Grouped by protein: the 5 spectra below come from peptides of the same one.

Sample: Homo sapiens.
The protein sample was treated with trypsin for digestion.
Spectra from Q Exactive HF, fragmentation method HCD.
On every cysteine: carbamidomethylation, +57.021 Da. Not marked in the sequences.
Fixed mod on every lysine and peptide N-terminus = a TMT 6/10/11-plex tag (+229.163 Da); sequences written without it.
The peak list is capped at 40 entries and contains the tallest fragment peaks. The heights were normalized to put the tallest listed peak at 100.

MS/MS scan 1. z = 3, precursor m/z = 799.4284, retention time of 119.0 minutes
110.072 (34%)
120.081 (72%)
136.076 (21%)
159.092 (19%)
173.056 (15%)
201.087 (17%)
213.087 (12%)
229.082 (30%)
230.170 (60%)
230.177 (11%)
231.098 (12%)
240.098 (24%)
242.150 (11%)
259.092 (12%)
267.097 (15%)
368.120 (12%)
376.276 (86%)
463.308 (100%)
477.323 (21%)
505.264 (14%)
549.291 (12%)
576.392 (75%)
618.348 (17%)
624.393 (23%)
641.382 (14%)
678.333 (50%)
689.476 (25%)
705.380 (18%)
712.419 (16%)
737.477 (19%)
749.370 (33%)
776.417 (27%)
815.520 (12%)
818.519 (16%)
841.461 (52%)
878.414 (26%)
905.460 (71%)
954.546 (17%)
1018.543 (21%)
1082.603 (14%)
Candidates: {"M[Oxidation]QLSAELQSDTEEILSK": "99%"}
Explained peaks:
ion	m/z
AE internal	201.087
TE-H2O internal	213.087
tag ion	230.170
TE internal	231.098
QL internal	242.150
EE internal	259.092
y1	376.276
y2	463.308
b2	505.264
y3	576.392
b3	618.348
b4-CH4SO	641.382
y4	689.476
b4	705.380
b5-CH4SO	712.419
b5	776.417
y5	818.519
b6-CH4SO	841.461
b6	905.460
b7-CH4SO	954.546
b7	1018.543
b8-CH4SO	1082.603

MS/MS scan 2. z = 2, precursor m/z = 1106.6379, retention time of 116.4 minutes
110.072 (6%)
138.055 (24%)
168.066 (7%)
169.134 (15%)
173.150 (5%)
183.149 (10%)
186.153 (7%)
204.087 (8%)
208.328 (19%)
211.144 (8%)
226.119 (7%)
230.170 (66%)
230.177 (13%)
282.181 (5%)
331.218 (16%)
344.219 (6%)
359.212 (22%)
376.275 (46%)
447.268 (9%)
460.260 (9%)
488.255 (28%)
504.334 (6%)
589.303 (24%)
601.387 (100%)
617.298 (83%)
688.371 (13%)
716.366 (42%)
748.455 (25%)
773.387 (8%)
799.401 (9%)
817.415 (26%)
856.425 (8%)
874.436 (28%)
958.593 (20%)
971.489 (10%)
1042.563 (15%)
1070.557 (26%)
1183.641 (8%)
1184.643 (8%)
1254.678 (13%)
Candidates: {"EEEVTGPVIAPLFPQK": "99%"}
Explained peaks:
ion	m/z
PL-CO internal	183.149
PL internal	211.144
PQ internal	226.119
tag ion	230.170
IAP internal	282.181
a1	331.218
b1	359.212
y1	376.275
a2	460.260
b2	488.255
y2	504.334
a3	589.303
y3	601.387
b3	617.298
a4	688.371
b4	716.366
y4	748.455
b5-H2O	799.401
b5	817.415
b6-H2O	856.425
b6	874.436
y6	958.593
b7	971.489
a8	1042.563
b8	1070.557
b9	1183.641
b9 isotope	1184.643
b10	1254.678

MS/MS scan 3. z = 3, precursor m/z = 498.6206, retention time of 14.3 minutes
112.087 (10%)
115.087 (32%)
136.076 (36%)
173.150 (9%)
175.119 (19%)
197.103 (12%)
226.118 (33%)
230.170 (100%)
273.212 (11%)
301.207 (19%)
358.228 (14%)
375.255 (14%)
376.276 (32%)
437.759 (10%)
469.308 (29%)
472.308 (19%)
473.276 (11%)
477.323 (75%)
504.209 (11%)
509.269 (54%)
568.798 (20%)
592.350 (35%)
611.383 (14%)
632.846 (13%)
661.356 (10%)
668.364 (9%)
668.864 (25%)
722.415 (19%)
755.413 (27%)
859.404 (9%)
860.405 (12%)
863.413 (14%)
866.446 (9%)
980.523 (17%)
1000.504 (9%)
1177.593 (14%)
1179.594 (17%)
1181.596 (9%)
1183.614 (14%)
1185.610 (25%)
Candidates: {"AGRPQYDTK": "99%"}
Explained peaks:
ion	m/z
imm(R-NH3)	112.087
imm(Y)	136.076
PQ internal	226.118
tag ion	230.170
a1	273.212
b1	301.207
b2	358.228
y1	376.276
y2	477.323
PQYD internal	504.209
b7++	509.269
y3	592.350
b4	611.383
b5-NH3	722.415
y4	755.413
y5-NH3	866.446
y6	980.523
b7-NH3	1000.504

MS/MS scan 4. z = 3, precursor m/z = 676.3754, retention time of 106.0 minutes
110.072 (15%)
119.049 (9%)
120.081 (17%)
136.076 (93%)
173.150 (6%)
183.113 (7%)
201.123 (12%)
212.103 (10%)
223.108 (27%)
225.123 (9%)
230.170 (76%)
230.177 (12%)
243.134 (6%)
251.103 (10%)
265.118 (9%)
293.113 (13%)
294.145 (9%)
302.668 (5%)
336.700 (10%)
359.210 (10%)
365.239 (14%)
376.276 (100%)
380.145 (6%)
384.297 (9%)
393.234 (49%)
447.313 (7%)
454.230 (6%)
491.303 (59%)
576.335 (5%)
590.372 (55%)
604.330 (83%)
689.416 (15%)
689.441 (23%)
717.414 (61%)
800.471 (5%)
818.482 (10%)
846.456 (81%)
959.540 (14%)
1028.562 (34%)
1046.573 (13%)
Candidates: {"YPNIELSYEVVDK": "99%"}
Explained peaks:
ion	m/z
imm(Y)	136.076
LS-H2O internal	183.113
LS internal	201.123
PN internal	212.103
SY-CO internal	223.108
IE-H2O internal	225.123
tag ion	230.170
IE internal	243.134
SY internal	251.103
YE-CO internal	265.118
YE internal	293.113
a1	365.239
y1	376.276
SYE internal	380.145
b1	393.234
PNIE internal	454.230
y2	491.303
a3	576.335
y3	590.372
b3	604.330
a4	689.416
y4	689.441
b4	717.414
y5-H2O	800.471
y5	818.482
b5	846.456
b6	959.540
b7-H2O	1028.562
b7	1046.573

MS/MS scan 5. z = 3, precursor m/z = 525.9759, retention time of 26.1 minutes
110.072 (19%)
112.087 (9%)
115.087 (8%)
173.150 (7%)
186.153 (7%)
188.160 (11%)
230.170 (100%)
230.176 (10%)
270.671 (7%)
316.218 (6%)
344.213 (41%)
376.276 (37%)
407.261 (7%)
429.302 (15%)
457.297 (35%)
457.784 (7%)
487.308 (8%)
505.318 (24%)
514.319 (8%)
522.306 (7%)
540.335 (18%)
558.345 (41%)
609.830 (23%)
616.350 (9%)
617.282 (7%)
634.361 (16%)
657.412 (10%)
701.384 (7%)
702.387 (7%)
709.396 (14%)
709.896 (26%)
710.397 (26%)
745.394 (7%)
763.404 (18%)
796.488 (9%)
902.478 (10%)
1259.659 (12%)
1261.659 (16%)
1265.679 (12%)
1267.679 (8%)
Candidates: {"NITVREEEK": "99%"}
Explained peaks:
ion	m/z
imm(R-NH3)	112.087
tag ion	230.170
a1	316.218
b1	344.213
y1	376.276
b5++	407.261
a2	429.302
b2	457.297
y2-H2O	487.308
y2	505.318
b3-H2O	540.335
b3	558.345
y3-H2O	616.350
y3	634.361
b4	657.412
y4-H2O	745.394
y4	763.404
b5-NH3	796.488
y5-NH3	902.478

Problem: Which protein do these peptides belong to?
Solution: U5 small nuclear ribonucleoprotein 200 kDa helicase (SNRNP200, O75643).